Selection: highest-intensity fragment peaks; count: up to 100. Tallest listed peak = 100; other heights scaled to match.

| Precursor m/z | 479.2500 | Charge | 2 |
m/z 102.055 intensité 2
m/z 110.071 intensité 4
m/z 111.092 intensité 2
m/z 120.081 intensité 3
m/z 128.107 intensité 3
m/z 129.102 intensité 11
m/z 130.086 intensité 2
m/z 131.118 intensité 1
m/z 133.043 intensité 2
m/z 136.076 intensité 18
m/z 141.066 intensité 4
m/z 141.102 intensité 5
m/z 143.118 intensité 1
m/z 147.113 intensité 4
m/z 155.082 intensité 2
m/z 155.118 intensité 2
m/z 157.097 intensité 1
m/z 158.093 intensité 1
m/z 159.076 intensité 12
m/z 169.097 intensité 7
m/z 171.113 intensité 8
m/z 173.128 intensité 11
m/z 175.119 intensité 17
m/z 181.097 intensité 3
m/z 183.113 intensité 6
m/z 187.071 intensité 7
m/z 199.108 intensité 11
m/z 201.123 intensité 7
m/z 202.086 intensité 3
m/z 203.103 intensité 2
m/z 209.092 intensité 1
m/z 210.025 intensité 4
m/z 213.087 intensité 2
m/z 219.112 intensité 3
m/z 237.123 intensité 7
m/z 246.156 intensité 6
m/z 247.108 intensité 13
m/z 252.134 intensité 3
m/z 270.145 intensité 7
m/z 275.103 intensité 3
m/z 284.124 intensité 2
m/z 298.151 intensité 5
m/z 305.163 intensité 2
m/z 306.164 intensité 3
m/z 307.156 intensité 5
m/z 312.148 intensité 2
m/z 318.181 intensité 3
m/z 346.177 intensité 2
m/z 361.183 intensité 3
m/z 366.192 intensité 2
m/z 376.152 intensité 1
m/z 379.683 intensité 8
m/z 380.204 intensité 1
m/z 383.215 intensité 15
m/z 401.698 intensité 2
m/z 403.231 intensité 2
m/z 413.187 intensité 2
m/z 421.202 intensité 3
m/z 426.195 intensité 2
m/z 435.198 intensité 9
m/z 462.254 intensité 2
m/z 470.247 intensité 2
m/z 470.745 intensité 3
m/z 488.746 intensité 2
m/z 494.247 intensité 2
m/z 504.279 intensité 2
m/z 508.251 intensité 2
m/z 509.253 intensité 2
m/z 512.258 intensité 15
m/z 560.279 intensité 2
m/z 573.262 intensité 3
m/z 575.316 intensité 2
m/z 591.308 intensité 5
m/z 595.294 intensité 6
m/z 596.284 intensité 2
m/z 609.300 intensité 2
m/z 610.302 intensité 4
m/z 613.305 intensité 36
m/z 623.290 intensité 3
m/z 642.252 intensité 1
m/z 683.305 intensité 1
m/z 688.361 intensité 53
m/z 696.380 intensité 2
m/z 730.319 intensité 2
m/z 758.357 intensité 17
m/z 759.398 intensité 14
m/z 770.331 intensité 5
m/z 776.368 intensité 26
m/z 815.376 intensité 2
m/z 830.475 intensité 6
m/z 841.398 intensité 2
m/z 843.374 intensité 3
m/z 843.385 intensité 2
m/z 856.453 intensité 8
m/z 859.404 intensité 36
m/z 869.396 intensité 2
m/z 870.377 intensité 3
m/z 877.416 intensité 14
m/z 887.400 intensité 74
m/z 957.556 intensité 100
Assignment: TPAPSTIDR, probability 90%
Chemical formula: C40H68N12O15; Calculated monoisotopic mass: 956.4927 Da; Share of listed intensity explained: 19%; Protein match: DNA ligase 1-like (LOC104223389, A0A1U7W3E8); Residues the ladder does not order: I7-D8
Marked peaks: 688.36 [y6] | 175.12 [y1] | 759.40 [y7] | 199.11 [b2] | 856.45 [y8] | 171.11 [a2] | 270.15 [b3] | 591.31 [y5] | 181.10 [b2-H2O] | 470.75 [p-NH3 2+] | 252.13 [b3-H2O] | 470.25 [p-H2O 2+] | 504.28 [y4] | 403.23 [y3] | 158.09 [y1-NH3] | 380.20 [y7 2+]

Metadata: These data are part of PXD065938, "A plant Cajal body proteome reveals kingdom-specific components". Taxonomy: Nicotiana benthamiana. Conditions of this sample: material: leaf nuclear fractions and isolated Cajal bodies; extract: fluorescence-activated sorted nuclei and particles, crosslink reversed; method: label-free, Orbitrap Exploris 480, top20 HCD; pooled peak list. Proteins were digested with trypsin. Fragments with a clear isotope pattern were recalculated as singly charged ions.